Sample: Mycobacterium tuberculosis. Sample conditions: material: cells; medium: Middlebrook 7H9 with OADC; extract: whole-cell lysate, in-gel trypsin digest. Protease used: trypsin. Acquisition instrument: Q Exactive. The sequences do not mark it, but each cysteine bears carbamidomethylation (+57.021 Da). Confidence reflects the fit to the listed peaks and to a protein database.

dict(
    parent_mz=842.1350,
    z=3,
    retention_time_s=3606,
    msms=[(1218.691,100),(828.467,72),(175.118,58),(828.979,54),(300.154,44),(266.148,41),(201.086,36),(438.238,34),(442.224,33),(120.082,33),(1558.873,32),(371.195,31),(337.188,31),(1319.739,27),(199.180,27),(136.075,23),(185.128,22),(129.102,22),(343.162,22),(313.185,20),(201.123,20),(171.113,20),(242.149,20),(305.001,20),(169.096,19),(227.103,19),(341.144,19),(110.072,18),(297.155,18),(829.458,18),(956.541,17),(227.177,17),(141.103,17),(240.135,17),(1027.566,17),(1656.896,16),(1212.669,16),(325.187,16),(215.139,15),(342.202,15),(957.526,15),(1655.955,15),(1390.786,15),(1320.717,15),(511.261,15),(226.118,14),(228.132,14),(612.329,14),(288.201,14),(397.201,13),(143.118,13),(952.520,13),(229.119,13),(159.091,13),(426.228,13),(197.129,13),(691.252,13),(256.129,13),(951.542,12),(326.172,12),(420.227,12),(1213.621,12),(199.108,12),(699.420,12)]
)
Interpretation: AEVAALGVSAPPAATPGLLEVVQHAR 90%
Modified residues: none
Chemical formula: C112H186N32O34
Precursor mass error: +0.9 ppm
Backbone bonds with an ion: 12 of 25
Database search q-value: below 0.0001
Taxon: Mycobacterium tuberculosis
Precursor neutral mass: 2523.383 Da
Fragment annotation: immonium H = 110.072 | y(1) = 175.118 | b(2) = 201.086 | internal-PAA = 240.135 | internal-VAA = 242.149 | internal-SAP = 256.129 | internal-APP = 266.148 | b(3) = 300.154 | internal-AALG = 313.185 | internal-APPA = 337.188 | internal-LEV = 342.202 | b(4) = 371.195 | b(5) = 442.224 | b(7) = 612.329 | y(16)++ = 828.467 | y(8) = 951.542 | y(11) = 1218.691 | y(12) = 1319.739 | y(13) = 1390.786 | y(15) = 1558.873 | y(16) = 1655.955